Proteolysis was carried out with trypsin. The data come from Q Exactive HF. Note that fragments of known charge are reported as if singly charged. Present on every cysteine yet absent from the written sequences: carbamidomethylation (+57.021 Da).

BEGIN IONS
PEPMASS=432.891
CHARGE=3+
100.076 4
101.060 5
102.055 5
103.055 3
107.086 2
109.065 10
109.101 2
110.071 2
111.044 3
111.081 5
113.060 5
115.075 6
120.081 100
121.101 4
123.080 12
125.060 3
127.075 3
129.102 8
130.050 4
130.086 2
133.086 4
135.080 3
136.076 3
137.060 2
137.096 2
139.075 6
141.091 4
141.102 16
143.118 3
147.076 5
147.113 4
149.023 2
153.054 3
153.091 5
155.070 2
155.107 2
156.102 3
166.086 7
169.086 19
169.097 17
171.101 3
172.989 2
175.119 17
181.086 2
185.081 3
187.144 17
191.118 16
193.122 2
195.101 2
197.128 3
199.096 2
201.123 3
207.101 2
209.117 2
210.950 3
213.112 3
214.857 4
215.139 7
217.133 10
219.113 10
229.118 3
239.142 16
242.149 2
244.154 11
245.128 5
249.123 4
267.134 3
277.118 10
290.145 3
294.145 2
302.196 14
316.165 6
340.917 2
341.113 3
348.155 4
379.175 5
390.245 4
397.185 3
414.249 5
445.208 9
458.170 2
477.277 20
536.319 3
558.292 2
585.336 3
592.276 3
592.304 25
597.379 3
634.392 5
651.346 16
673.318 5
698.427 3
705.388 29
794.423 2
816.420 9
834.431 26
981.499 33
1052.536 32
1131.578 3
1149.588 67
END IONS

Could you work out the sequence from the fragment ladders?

The neutral mass is 1295.651 Da for the 3+ precursor at m/z 432.891.

Take water plus a proton (19.018) as the start and read the y series from the C-terminus:
y1 175.119: +156.101 = R
y3 390.245: +215.126 = a gap that fits K + S (order open)
y4 477.277: +87.032 = S
y5 592.304: +115.027 = D
y6 705.388: +113.084 = L/I
y7 834.431: +129.043 = E
y8 981.499: +147.068 = F
y9 1052.536: +71.037 = A
y10 1149.588: +97.052 = P
Mass difference, last y ion to MH+: 147.07 = F

Here is the b series, read from the N-terminus and starting from a proton (1.007):
b2 245.128: +244.121 = a gap that fits F + P, or L/I + M (order open)
b3 316.165: +71.037 = A
b5 592.276: +276.111 = a gap that fits E + F (order open)

Reading, N- to C-terminus: FPAFELDS(215.126 Da)R (unresolved stretches are given as masses). Leu and Ile weigh the same, so both are written L.

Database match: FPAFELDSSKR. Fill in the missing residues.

SK weighs 215.127, for the gap of 215.126.
The whole peptide comes to 1295.651 Da, against 1295.651 measured.

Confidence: 99%
Identified fragments: 175.119 (y1+); 390.245 (y3+); 477.277 (y4+); 239.142 (y4++); 592.304 (y5+); 705.388 (y6+); 834.431 (y7+); 981.499 (y8+); 1052.536 (y9+); 1149.588 (y10+); 245.128 (b2+); 316.165 (b3+); 592.276 (b5+); 816.420 (y7-H2O+); 1131.578 (y10-H2O+); 217.133 (a2+); 141.102 (internal PA-CO); 169.097 (internal PA); 191.118 (internal AF-CO); 201.123 (internal LD-CO); 219.113 (internal AF); 229.118 (internal LD); 249.123 (internal FE-CO); 277.118 (internal FE); 348.155 (internal AFE); 445.208 (internal PAFE); 558.292 (internal PAFEL); 673.318 (internal PAFELD); 102.055 (imm E); 120.081 (imm F)